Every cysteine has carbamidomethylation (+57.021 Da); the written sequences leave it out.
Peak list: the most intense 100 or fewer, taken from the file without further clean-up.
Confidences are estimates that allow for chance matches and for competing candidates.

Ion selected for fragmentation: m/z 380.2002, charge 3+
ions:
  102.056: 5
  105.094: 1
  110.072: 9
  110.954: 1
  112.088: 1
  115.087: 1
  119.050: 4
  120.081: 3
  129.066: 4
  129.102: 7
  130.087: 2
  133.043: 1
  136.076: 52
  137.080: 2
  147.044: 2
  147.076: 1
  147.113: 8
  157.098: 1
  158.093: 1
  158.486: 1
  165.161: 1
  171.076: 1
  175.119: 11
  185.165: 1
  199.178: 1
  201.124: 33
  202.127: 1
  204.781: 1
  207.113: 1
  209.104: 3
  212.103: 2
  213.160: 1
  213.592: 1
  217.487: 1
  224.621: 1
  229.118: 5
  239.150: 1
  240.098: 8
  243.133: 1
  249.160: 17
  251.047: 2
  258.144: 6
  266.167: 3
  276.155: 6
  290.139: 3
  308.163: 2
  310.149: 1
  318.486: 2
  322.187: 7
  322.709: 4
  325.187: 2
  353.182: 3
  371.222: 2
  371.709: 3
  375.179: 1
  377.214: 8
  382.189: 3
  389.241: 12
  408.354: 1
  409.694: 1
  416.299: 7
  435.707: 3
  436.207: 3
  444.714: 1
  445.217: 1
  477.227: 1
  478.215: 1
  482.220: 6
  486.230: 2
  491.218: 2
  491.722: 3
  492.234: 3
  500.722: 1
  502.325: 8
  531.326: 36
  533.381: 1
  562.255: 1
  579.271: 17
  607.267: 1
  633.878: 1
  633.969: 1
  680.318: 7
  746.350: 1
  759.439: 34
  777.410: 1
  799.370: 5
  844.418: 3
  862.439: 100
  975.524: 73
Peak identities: y1 (175.119), y3 (377.214), y5 (607.267), y6++ (382.189), y7 (862.439), y8 (975.524), y1-NH3 (158.093), y6-NH3 (746.350), a2 (249.160), int(IV-CO) (185.165), int(IV) (213.160), int(VRDD) (486.230), immonium R-NH3 (112.088), immonium Y (136.076), immonium Y isotope (137.080)
Suggested sequence: YIVRDDTTR (confident)
Mods: none | Monoisotopic mass: 1137.5778 Da | Share of listed intensity explained: 47% | From protein: Phosphoenolpyruvate carboxykinase (ATP) (pckA, Q8X733) | Protein positions: 71-79 | Taxon: Escherichia coli | Neutral mass: 1137.579 Da

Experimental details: The specimen is from Escherichia coli. Proteins were digested with trypsin. Instrument: Q Exactive Plus. Multiply charged fragments may be listed at their singly charged m/z, since the data were charge-deconvoluted.